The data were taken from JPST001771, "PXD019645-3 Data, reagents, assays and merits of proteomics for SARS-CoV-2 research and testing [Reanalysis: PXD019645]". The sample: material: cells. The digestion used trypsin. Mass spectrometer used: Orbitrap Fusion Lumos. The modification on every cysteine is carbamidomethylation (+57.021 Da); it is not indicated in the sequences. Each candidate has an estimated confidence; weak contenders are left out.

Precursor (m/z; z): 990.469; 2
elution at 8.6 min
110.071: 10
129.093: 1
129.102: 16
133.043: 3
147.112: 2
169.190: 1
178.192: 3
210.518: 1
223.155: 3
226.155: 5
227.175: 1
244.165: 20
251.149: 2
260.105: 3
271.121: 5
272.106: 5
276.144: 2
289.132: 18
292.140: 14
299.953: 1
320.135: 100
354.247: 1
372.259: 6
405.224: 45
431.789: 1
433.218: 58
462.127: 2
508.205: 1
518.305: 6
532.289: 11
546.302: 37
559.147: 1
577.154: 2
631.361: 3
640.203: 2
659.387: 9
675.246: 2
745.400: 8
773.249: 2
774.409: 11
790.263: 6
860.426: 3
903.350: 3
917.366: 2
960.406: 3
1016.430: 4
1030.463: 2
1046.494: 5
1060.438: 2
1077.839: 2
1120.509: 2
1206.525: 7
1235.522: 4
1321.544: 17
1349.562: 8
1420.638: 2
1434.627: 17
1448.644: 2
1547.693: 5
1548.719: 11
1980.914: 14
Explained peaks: 147.112 is y1, 244.165 is y2, 372.259 is y3, 532.289 is y4, 631.361 is y5, 745.400 is y6, 860.426 is y7, 1046.494 is y9, 1206.525 is y10, 1321.544 is y11, 1434.627 is y12, 320.135 is b3, 433.218 is b4, 546.302 is b5, 659.387 is b6, 774.409 is b7, 1120.509 is b10, 1235.522 is b11, 1349.562 is b12, 1448.644 is b13, 129.102 is y1-H2O, 226.155 is y2-H2O, 354.247 is y3-H2O, 292.140 is a3, 405.224 is a4, 518.305 is a5, 223.155 is int. HI-CO, 227.175 is int. IL, 251.149 is int. HI, 260.105 is int. VC, 289.132 is int. CK, 462.127 is int. DCGE, 110.071 is imm. H, 133.043 is imm. C(cam)
Interpretation: [Gln->pyro-Glu]-QAHILLDCGEDNVCKPK
Reliability: high
Not ruled out: nothing close
Mods: cyclisation to pyroglutamate on the N-terminus
Molecular formula: C83H134N24O28S2
Share of listed intensity explained: 84%
Observed mass: 1978.923 Da
Order taken from the database: Q1-H3, G9-E10